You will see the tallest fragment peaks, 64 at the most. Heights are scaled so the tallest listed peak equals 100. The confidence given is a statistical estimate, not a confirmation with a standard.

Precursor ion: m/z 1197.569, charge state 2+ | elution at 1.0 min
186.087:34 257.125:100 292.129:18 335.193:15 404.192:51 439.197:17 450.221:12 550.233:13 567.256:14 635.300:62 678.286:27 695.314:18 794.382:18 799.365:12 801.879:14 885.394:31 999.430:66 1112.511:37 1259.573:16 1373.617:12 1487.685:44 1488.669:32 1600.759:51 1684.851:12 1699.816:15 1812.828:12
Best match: (+57.02)-GAAFYQVINNFINSYGQDTSK [0.70]; other [0.30]
Neutral mass: 2393.123 Da
Identified fragments:
186.087 34 b2
257.125 100 b3
292.129 18 internal-YQ
335.193 15 y3
404.192 51 b4
439.197 17 internal-FYQ
450.221 12 y4
550.233 13 ?
567.256 14 b5
635.300 62 y6
678.286 27 b6-NH3
695.314 18 b6
794.382 18 b7
799.365 12 ?
801.879 14 ?
885.394 31 y8
999.430 66 y9
1112.511 37 y10
1259.573 16 ?
1373.617 12 y12
1487.685 44 y13
1488.669 32 ?
1600.759 51 y14
1684.851 12 ?
1699.816 15 y15
1812.828 12 ?

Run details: Recorded for this sample: organism: Helicobacter pylori. Proteins were cut into peptides with trypsin.